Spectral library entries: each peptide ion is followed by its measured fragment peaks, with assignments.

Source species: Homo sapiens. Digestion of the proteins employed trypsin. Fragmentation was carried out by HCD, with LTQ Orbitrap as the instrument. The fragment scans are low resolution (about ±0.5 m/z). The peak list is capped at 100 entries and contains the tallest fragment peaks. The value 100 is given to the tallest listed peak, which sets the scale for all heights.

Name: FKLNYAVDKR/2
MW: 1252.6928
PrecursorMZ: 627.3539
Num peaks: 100
200.1 5
211.1 4
214.2 4
223.1 6
224.1 5
227.1 6
228.1 21
231.1 11
235.0 5
240.1 7
241.1 10
244.1 7
246.1 4
250.1 4
251.1 4
252.1 6
257.1 6
258.1 10 b_2-H2O
259.2 7
270.2 19
271.2 4
276.2 24 b_2
285.2 5 y_2-H2O
286.2 9 y_2-NH3
297.0 4
303.2 100 y_2
304.2 13
339.2 7
343.2 4
346.0 5
349.1 7
356.2 7
357.2 7
368.1 7
369.2 4
371.2 10 b_3-H2O
372.2 4
375.1 4
382.1 4
384.2 7
389.3 16 b_3
390.2 5 b_3 iso1
391.2 4
399.2 4
401.1 4
417.1 5
418.2 8 y_3
425.2 5
426.2 5
433.2 6
442.2 5
462.2 4
486.1 6
489.7 5
500.1 6
503.4 8 b_4
517.3 8 y_4
522.1 5
527.2 4
528.3 6
534.3 6
541.2 5
553.3 6
553.9 9 y_9 2+
554.4 9
558.8 4
559.3 5
568.3 6
570.3 4 y_5-H2O
588.3 23 y_5
589.4 8 y_5 iso1
599.2 4
601.4 8
602.4 4
610.3 5
618.3 5
618.8 11
644.4 4
653.8 6
661.3 4
711.4 5
714.5 8
723.4 4
726.9 4
751.4 23 y_6
752.4 7 y_6 iso1
804.3 5
846.3 4
848.4 11 y_7-NH3
849.4 5 y_7-NH3 iso1
851.5 5
860.4 4
865.4 54 y_7
866.4 26 y_7 iso1
875.3 4
961.5 9 y_8-NH3
978.5 78 y_8
979.5 37 y_8 iso1
989.5 4
997.5 4
Chance of being right: 99%

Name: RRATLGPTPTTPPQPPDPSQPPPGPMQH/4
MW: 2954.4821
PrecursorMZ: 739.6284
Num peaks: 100
201.1 11
226.1 11
295.2 11 b_2-H2O
310.2 28
313.1 12 b_2
323.2 18
372.9 13
382.2 30
382.7 11
430.7 42 y_8 2+
431.2 15
431.7 11
439.2 13
476.2 15
480.2 12
491.3 11
493.2 17
494.2 11
511.2 18
512.2 15
513.3 14
526.3 13 b_10 2+
533.8 11
534.3 13
554.2 11
554.8 18
555.3 16
562.8 13
563.3 14
569.2 14 y_5
576.9 28 b_11 2+
577.3 20
594.4 11
598.3 10 b_5
604.3 19
608.3 11
615.3 10
616.3 13
622.4 19
626.3 19
627.3 13
630.3 11
637.8 11
638.3 12
639.3 24
639.8 18
642.2 10
647.1 11
660.2 11
666.3 53 y_6
667.3 20 y_6 iso1
674.4 10
682.9 10
702.0 11
707.4 13
711.4 35
712.5 19
721.3 23
722.1 16
722.4 22
723.3 13
724.0 52
724.4 47 a_7
724.9 20
730.4 11
730.8 18
731.4 13
736.3 10
763.3 65 y_7
764.3 18 y_7 iso1
797.1 19
797.5 21
836.4 11
860.4 64 y_8
861.4 36 y_8 iso1
862.4 13
870.4 14
870.9 17
892.4 100 b_17 2+
893.0 83
893.5 44
894.0 22
895.4 10
975.5 18
975.9 20
976.5 13
984.9 12
985.5 12
1025.6 10
1026.5 14
1034.6 17 b_10-NH3
1035.1 27
1035.5 23
1048.5 29 b_20 2+
1049.0 18
1049.4 11
1050.0 12
1062.4 17
1237.7 23
1416.4 10
Chance of being right: 99%

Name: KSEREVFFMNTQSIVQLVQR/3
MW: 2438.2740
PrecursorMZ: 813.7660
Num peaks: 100
216.1 12 b_2
228.1 17
230.1 8
242.0 8
246.1 7
251.1 8 b_4 2+
286.1 11 y_2-NH3
295.2 7
299.2 7
300.1 8
303.1 14 y_2
313.1 6
327.1 14 b_3-H2O
329.1 8
341.2 12
355.1 19
385.2 7 y_3-NH3
393.1 7
402.2 18 y_3
403.3 8
411.3 8
413.1 6
414.2 8
416.1 7
424.8 9
438.9 11 b_7 2+
439.3 7
474.2 17
476.2 7
498.3 11 y_4-NH3
498.7 7
503.3 6
512.3 13 b_8 2+
515.3 26 y_4
516.4 7 y_4 iso1
539.8 8
540.3 7
540.8 7
577.8 7
626.4 17
627.3 8
628.2 6
634.9 7
635.3 10 b_10 2+
643.4 52 y_5
644.4 16 y_5 iso1
662.7 6
676.9 10
685.3 9 b_11 2+
685.8 12
694.3 8
701.4 7 a_6
725.4 7
729.4 17 b_6
742.5 79 y_6
742.9 6
743.5 37
744.5 7
784.4 10
784.9 7
788.4 6
805.4 7
809.4 6
848.5 9 a_7
849.5 7
855.6 38 y_7
856.5 19 y_7 iso1
876.5 22 b_7
877.5 12 b_7 iso1
882.8 6
942.6 100 y_8
943.6 50 y_8 iso1
944.6 13
995.5 17 a_8
996.5 11
1007.6 8
1023.5 28 b_8
1024.5 14 b_8 iso1
1025.5 8
1053.6 19 y_9-NH3
1054.7 10 y_9-NH3 iso1
1070.6 32 y_9
1071.6 18 y_9 iso1
1072.6 7
1126.5 12 a_9
1127.6 10
1137.6 8
1154.6 27 b_9
1155.5 23 b_9 iso1
1156.6 9
1171.6 22 y_10
1172.7 15 y_10 iso1
1173.5 12
1252.6 7
1268.6 20 b_10
1269.6 14 b_10 iso1
1270.6 10
1285.7 18 y_11
1286.7 12 y_11 iso1
1341.6 6
Chance of being right: 99%

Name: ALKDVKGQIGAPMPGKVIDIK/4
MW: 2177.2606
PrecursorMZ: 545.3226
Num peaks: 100
201.1 25
215.1 14
226.1 19
227.1 10
229.1 14
235.2 12
242.1 19
244.2 20
251.2 25
260.2 100 y_2
261.2 13
283.2 31
328.2 15 b_6 2+
338.0 10
343.1 11
348.1 9
363.1 9
365.2 10
375.2 24 y_3
382.3 18
383.2 11
398.2 14
410.2 10
413.2 11
414.2 16
427.2 13
428.3 19 b_4
429.2 10
435.3 35 y_8 2+
435.8 9
441.2 12
463.3 10
465.2 10
471.3 10 y_4-NH3
488.3 16 y_4
489.3 13
491.2 9
495.3 17
497.3 14
499.3 11
501.2 13
504.3 9
505.8 10 b_10 2+
506.3 9
510.3 14 b_5-NH3
511.3 11
513.3 10
527.3 50 b_5
528.3 27
529.1 9
533.4 13
533.7 9
538.3 10
541.3 35 b_11 2+
542.3 10
549.8 11
555.3 15
564.5 12
565.2 9
583.3 12
586.8 11
587.3 24 y_5
590.3 9
604.4 13
610.0 12
610.4 44
611.4 23
613.5 11 y_12 2+
614.4 10
623.4 14
626.4 10
628.4 9
640.3 9
655.4 15 b_6 or b_13 2+
656.4 19
673.2 10
688.0 11
716.5 15
723.4 26
724.4 16
732.4 9 b_15 2+
741.4 13
752.4 9
769.4 11
772.5 22 y_7
773.5 12 y_7 iso1
783.5 10
784.4 9
838.5 16
839.5 11
840.5 13 b_8
851.5 12 y_8-H2O
869.6 51 y_8
870.6 36 y_8 iso1
897.5 30
898.5 11
1079.6 9
1081.6 22 b_11
1082.7 9 b_11 iso1
1097.6 13 y_10
Chance of being right: 99%